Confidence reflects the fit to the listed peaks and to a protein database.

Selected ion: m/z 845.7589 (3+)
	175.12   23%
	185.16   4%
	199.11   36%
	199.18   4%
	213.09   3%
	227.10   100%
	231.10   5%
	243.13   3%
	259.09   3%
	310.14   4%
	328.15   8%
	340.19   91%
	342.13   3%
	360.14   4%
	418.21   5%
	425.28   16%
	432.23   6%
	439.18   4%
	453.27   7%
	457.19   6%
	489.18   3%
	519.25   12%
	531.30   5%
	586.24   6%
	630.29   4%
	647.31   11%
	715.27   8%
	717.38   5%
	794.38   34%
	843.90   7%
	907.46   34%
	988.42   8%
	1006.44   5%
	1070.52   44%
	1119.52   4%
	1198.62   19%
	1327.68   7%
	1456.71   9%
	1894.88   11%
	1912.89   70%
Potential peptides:
#1 AVPELIPETEEEKYLFQTGADR (prob. 99%)
Chemical formula: C113H175N27O39; Explained intensity: 89%; Backbone bonds with an ion: 11 of 21; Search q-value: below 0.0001; Protein: Thioesterase superfamily protein (BG04_3105, A0A0B6ARB4); Location: 124-145; Stretches of unproven order: A1-I6, P7-E8, T9-E10, G19-D21
Annotation: y1+ at 175.12; int. PE-CO at 199.11; int. ET-H2O at 213.09; int. PE at 227.10; int. ET at 231.10; int. EL at 243.13; int. EE at 259.09; int. PET-H2O at 310.14; int. PET at 328.15; int. PEL at 340.19; int. ETE-H2O at 342.13; int. ETE at 360.14; y4+ at 418.21; int. PELI at 453.27; int. PETE at 457.19; int. ETEE at 489.18; y5+ at 519.25; y6-NH3+ at 630.29; y6+ at 647.31; int. PETEEE at 715.27; y7+ at 794.38; y14++ at 843.90; y8+ at 907.46; y9+ at 1070.52; y10+ at 1198.62; y12+ at 1456.71; y16-H2O+ at 1894.88; y16+ at 1912.89

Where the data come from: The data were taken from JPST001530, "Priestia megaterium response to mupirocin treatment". Origin (species): Priestia megaterium NBRC 15308 = ATCC 14581. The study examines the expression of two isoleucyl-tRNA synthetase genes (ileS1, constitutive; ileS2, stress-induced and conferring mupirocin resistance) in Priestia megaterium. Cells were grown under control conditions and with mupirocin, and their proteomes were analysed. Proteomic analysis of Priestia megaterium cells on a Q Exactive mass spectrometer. The sample: strain: NBRC 15308 (ATCC 14581). The peptides come from proteins digested with trypsin. The spectra were recorded on Q Exactive.